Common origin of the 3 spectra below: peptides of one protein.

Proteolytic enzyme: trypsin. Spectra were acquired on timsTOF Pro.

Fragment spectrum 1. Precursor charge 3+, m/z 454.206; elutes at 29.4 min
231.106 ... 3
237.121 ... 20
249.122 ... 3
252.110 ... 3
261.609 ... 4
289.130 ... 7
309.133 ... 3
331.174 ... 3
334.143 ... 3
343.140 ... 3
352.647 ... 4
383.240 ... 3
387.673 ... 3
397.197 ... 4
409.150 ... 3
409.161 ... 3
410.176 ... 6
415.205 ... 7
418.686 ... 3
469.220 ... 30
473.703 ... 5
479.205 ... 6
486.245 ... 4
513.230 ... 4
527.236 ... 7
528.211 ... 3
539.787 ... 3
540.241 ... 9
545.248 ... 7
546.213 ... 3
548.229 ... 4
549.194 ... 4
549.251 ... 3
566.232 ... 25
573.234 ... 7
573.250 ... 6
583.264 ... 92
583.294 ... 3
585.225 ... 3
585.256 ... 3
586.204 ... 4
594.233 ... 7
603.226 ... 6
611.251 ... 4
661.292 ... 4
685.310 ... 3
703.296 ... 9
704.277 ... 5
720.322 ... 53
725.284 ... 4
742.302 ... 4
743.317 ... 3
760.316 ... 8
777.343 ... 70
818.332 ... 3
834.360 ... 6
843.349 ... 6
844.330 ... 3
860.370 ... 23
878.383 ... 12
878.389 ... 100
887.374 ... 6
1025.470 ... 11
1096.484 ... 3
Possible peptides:
1. TYAFTGHNYMR (prob. 99%)
Fragment assignments:
  237.121 a_2
  249.122 int. FT
  252.110 int. HN
  289.130 y_2-NH3
  409.150 int. NYM
  410.176 int. TGHN
  469.220 y_3
  513.230 y_8 2+
  540.241 y_9-NH3 2+
  546.213 int. HNYM
  566.232 y_4-NH3
  583.264 y_4
  703.296 y_5-NH3
  720.322 y_5
  760.316 y_6-NH3
  777.343 y_6
  878.389 y_7
  1096.484 y_9

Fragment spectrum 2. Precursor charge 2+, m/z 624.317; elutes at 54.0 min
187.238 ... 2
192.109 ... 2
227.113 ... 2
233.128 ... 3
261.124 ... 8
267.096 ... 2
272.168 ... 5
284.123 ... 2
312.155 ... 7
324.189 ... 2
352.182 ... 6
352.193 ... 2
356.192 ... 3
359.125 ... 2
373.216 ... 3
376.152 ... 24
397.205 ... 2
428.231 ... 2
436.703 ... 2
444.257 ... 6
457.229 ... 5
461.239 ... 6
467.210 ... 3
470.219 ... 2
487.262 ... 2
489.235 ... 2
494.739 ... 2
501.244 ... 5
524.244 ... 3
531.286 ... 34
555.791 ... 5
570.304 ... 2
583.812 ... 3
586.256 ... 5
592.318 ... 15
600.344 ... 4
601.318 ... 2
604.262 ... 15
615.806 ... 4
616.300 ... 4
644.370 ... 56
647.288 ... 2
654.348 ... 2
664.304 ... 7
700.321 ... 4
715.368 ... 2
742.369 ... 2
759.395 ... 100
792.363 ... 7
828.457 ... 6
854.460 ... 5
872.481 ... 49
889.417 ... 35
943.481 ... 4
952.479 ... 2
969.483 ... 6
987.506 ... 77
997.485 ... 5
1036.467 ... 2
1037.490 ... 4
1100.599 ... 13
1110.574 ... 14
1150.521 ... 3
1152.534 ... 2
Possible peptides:
1. M(+15.99)LDIDLSATPR (prob. 99%)
Fragment assignments:
  233.128 a_2
  261.124 b_2
  272.168 y_2
  312.155 b_3-CH4SO
  356.192 y_3-NH3
  373.216 y_3
  376.152 b_3
  428.231 y_8-NH3 2+
  444.257 y_4
  457.229 int. LDID
  461.239 a_4
  489.235 b_4
  531.286 y_5
  586.256 b_5-H2O
  592.318 parent-CH4SO 2+
  604.262 b_5
  615.806 parent-NH3 2+
  644.370 y_6
  742.369 y_7-NH3
  759.395 y_7
  854.460 y_8-H2O
  872.481 y_8
  987.506 y_9
  1100.599 y_10

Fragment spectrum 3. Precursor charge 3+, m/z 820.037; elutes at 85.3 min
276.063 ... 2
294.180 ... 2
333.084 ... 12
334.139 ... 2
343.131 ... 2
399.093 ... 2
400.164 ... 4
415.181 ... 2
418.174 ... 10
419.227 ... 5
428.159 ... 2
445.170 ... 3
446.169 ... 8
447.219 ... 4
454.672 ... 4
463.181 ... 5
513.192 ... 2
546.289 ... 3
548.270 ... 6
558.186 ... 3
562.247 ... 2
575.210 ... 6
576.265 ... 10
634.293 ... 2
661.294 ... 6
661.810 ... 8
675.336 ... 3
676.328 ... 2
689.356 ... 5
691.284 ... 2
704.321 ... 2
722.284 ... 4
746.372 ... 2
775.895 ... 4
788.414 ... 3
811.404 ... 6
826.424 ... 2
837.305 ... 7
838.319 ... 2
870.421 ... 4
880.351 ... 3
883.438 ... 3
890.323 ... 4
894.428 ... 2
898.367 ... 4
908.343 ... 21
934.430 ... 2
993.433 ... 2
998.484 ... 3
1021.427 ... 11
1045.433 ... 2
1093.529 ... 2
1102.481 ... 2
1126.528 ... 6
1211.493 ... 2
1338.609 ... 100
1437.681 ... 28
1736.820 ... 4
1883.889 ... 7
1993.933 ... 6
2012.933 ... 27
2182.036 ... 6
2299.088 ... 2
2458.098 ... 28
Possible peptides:
1. C(+57.02)DGIEFDAIVPDENGHTFFFK (prob. 99%)
Fragment assignments:
  276.063 b_2
  294.180 y_2
  333.084 b_3
  334.139 int. FDA
  415.181 int. DGIE
  418.174 a_4
  428.159 b_4-H2O
  446.169 b_4
  447.219 int. GIEF
  463.181 int. EFDA
  513.192 int. PDENG
  575.210 b_5
  661.294 y_11-NH3 2+
  689.356 y_5
  722.284 b_6
  811.404 y_14 2+
  826.424 y_6
  837.305 b_7
  880.351 a_8
  883.438 y_7
  890.323 b_8-H2O
  908.343 b_8
  993.433 a_9
  1021.427 b_9
  1102.481 b_10-H2O
  1126.528 y_9
  1338.609 y_11
  1437.681 y_12
  1736.820 y_15
  1883.889 y_16
  2012.933 y_17
  2458.098 parent

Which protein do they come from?
Hemopexin (hpxb, A0A8C7SZC7, Oncorhynchus mykiss).

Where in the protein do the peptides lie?
CDGIEFDAIVPDENGHTFFFK (50-70), TYAFTGHNYMR (272-282), MLDIDLSATPR (373-383).

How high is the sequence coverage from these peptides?
43 of 444 residues covered (10%).